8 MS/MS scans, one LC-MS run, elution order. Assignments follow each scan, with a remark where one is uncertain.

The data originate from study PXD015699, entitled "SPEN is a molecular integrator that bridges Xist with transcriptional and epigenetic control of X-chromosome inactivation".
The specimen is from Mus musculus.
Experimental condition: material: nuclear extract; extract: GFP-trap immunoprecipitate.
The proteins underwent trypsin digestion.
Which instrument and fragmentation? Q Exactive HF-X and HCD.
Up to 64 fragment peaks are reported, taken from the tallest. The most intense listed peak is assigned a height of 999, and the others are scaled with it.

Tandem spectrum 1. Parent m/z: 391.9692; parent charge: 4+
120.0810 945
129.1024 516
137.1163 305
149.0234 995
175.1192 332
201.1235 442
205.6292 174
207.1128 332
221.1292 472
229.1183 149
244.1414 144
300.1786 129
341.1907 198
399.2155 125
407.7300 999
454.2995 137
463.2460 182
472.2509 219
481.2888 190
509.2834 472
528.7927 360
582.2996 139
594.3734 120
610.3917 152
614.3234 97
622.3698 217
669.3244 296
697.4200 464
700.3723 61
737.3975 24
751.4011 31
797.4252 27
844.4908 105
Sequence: SRPPALEPERSLGR [very likely]
Matched intensity: 38% | Cleavages seen: 6 of 13
Interpreted peaks:
m/z 407.7300: y7 2+
m/z 509.2834: b5
m/z 528.7927: y9 2+
m/z 175.1192: y1
m/z 472.2509: y8 2+
m/z 622.3698: b6
m/z 341.1907: b3
m/z 481.2888: a5
m/z 463.2460: y8-H2O 2+
m/z 244.1414: b2
m/z 399.2155: y7-NH3 2+
m/z 594.3734: a6
m/z 700.3723: y6-NH3
m/z 797.4252: y7-NH3

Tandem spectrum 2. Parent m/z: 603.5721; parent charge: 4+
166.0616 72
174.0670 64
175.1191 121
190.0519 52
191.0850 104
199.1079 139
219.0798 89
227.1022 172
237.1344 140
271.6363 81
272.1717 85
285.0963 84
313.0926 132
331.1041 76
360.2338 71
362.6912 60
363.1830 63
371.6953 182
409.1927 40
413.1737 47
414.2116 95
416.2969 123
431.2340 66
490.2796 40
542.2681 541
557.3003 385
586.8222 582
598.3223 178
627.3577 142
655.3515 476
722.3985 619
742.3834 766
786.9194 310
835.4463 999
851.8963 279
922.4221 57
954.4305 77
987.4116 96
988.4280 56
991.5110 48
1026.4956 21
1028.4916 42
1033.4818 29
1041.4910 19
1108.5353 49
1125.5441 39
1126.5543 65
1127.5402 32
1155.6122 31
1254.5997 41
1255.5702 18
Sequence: RQEQLSPEGTLPASRTDEIRK [very likely]
Matched intensity: 72% | Cleavages seen: 9 of 20
Interpreted peaks:
m/z 835.4463: y15 2+
m/z 742.3834: b6
m/z 722.3985: y13 2+
m/z 586.8222: y10 2+
m/z 542.2681: b4
m/z 655.3515: b5
m/z 557.3003: y15 3+
m/z 786.9194: y14 2+
m/z 371.6953: b6 2+
m/z 227.1022: internal-PE
m/z 627.3577: a5
m/z 199.1079: internal-PE-CO
m/z 416.2969: y3
m/z 414.2116: b3
m/z 271.6363: b4 2+
m/z 1126.5543: b10
m/z 363.1830: b6-NH3 2+
m/z 362.6912: b6-H2O 2+
m/z 1108.5353: b10-H2O
m/z 1155.6122: y10-NH3

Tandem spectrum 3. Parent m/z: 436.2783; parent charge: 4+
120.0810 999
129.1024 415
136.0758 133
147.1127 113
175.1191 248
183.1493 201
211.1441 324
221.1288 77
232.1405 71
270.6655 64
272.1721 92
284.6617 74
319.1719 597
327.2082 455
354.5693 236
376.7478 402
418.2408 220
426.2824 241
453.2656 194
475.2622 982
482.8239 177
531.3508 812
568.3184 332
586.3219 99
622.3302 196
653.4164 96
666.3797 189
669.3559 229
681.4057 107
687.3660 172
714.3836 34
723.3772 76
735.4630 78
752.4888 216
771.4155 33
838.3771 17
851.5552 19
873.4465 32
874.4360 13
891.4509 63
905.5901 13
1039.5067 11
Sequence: RKGPELPLVPVKRPR [near certain]
Matched intensity: 33% | Cleavages seen: 7 of 14
Interpreted peaks:
m/z 531.3508: y9 2+
m/z 376.7478: y6 2+
m/z 568.3184: b5
m/z 175.1191: y1
m/z 426.2824: y7 2+
m/z 354.5693: y9 3+
m/z 752.4888: y6
m/z 482.8239: y8 2+
m/z 681.4057: b6
m/z 272.1721: y2
m/z 735.4630: y6-NH3
m/z 284.6617: b5 2+
m/z 851.5552: y7

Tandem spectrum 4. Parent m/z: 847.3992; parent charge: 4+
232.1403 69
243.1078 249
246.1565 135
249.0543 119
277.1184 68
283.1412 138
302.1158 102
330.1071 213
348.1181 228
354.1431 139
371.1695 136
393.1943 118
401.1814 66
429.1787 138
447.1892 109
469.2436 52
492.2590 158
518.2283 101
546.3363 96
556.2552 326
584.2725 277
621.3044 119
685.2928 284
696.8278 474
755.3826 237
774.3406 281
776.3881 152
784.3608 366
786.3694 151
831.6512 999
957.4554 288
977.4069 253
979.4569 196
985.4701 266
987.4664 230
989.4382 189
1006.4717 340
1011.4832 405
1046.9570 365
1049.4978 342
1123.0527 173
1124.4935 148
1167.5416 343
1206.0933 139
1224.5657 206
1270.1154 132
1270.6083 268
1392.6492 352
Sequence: NQQFHKEREQPPRFAQPGSFEYEYAM[+15.9949]R [very likely]
Matched intensity: 30% | Cleavages seen: 9 of 26
Interpreted peaks:
m/z 784.3608: y6-CH4SO
m/z 556.2552: y4
m/z 685.2928: y5
m/z 774.3406: y13-NH3 2+
m/z 1270.6083: b21 2+ M+1
m/z 977.4069: y7
m/z 243.1078: b2
m/z 1123.0527: b19-H2O 2+
m/z 492.2590: y4-CH4SO
m/z 1124.4935: y8
m/z 354.1431: b3-NH3
m/z 283.1412: internal-QPG
m/z 371.1695: b3
m/z 1270.1154: b21 2+
m/z 393.1943: y3
m/z 518.2283: b4

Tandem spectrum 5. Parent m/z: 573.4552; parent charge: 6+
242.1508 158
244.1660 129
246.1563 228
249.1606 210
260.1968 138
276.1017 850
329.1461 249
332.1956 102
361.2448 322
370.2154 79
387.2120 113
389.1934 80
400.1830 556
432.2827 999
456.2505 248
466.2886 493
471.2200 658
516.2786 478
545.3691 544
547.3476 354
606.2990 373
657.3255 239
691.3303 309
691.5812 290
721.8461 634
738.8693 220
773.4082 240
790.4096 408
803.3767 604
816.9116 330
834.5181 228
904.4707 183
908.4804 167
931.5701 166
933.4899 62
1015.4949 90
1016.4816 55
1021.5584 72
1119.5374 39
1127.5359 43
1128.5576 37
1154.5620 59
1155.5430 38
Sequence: ITHKGEIEIESDAPMKEQEAAIEIQEPSANK [toss-up]
Interpreted peaks:
m/z 516.2786: y5
m/z 908.4804: b8
m/z 332.1956: y3
m/z 1015.4949: y9
m/z 1021.5584: b9
m/z 1154.5620: b21 2+

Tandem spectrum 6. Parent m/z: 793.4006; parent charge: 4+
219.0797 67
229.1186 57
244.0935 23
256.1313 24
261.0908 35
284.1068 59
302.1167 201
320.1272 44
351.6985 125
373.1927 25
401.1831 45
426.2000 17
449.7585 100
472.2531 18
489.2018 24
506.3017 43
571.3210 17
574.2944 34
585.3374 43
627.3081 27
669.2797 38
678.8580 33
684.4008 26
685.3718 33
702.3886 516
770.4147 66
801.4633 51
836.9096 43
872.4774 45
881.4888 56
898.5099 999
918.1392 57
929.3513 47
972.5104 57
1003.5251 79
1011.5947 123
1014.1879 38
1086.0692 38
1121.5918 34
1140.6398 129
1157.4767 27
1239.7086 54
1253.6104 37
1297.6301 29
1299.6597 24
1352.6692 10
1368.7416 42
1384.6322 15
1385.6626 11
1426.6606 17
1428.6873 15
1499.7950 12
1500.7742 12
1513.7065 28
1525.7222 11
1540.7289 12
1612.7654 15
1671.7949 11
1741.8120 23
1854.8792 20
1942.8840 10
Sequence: MSTVSEVRIPAQENEMEVELPVPTNSRK [near certain]
Matched intensity: 77% | Cleavages seen: 13 of 27
Interpreted peaks:
m/z 898.5099: y8
m/z 702.3886: y6
m/z 302.1167: b3-H2O
m/z 1140.6398: y10
m/z 351.6985: y6 2+
m/z 1011.5947: y9
m/z 449.7585: y8 2+
m/z 1003.5251: b9
m/z 219.0797: b2
m/z 918.1392: y24 3+
m/z 229.1186: internal-EV
m/z 881.4888: y8-NH3
m/z 1239.7086: y11
m/z 801.4633: y7
m/z 401.1831: b4-H2O
m/z 320.1272: b3
m/z 506.3017: y9 2+
m/z 1368.7416: y12
m/z 669.2797: internal-PAQENE
m/z 261.0908: internal-EM
m/z 685.3718: y6-NH3
m/z 1299.6597: b12
m/z 489.2018: internal-EMEV
m/z 244.0935: internal-EN
m/z 1854.8792: y16-NH3
m/z 472.2531: internal-SEVR
m/z 426.2000: internal-PAQE
m/z 1499.7950: y13
m/z 1525.7222: b14-NH3
m/z 1671.7949: b15

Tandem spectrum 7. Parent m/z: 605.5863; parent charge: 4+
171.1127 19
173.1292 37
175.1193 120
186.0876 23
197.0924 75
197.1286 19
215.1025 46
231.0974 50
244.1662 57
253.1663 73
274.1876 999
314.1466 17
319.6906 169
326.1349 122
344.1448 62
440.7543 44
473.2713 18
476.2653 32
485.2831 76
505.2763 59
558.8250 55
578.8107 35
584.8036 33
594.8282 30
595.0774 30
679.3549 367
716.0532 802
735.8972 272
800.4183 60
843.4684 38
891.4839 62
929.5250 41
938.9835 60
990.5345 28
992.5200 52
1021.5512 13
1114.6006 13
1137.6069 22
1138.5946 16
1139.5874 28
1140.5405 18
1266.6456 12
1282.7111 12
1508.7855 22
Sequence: IRPRDLEEFFSTVGKVRDVR [very likely]
Matched intensity: 61% | Cleavages seen: 7 of 19
Interpreted peaks:
m/z 274.1876: y2
m/z 716.0532: b18 3+
m/z 319.6906: b5 2+
m/z 175.1193: y1
m/z 253.1663: b2-NH3
m/z 891.4839: y15 2+
m/z 505.2763: b8 2+
m/z 558.8250: y10 2+
m/z 992.5200: b8-NH3
m/z 215.1025: internal-DV
m/z 440.7543: b7 2+
m/z 578.8107: b9 2+
m/z 1139.5874: b9-NH3
m/z 1138.5946: b9-H2O
m/z 1114.6006: b19-NH3 2+

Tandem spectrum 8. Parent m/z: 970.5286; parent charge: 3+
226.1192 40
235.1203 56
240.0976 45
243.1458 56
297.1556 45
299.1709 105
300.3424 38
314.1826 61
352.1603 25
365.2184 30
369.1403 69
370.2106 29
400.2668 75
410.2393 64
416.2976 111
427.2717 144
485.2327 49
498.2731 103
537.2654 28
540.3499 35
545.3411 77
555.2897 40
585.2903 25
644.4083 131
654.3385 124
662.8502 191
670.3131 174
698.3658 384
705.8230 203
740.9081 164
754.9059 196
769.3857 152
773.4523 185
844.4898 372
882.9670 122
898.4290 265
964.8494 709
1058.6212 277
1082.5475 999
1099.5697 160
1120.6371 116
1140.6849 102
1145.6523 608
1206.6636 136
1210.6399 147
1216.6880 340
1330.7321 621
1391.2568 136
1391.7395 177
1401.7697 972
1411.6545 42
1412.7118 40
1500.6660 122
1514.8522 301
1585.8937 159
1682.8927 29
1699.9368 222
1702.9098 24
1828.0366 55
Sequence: KGGPSAGDVEAIKNAIANASTLAEVERLK [near certain]
Matched intensity: 82% | Cleavages seen: 21 of 28
Interpreted peaks:
m/z 1082.5475: b12
m/z 1401.7697: y13
m/z 964.8494: precursor-NH3 3+
m/z 1330.7321: y12
m/z 1145.6523: y10
m/z 698.3658: b15 2+
m/z 844.4898: y7
m/z 1216.6880: y11
m/z 1514.8522: y14
m/z 1058.6212: y9
m/z 898.4290: b10
m/z 1699.9368: y16
m/z 754.9059: b16 2+
m/z 662.8502: b14 2+
m/z 773.4523: y6
m/z 670.3131: b8
m/z 1585.8937: y15
m/z 769.3857: b9
m/z 1210.6399: b13
m/z 1206.6636: y23 2+
m/z 644.4083: y5
m/z 654.3385: b14-NH3 2+
m/z 882.9670: b19 2+
m/z 1120.6371: y21 2+
m/z 416.2976: y3
m/z 299.1709: internal-NAI
m/z 498.2731: b6
m/z 545.3411: y4
m/z 314.1826: internal-KNA
m/z 243.1458: b3
m/z 1828.0366: y17
m/z 485.2327: b11 2+
m/z 226.1192: b3-NH3
m/z 555.2897: b7
m/z 1682.8927: y16-NH3
m/z 370.2106: internal-NAIA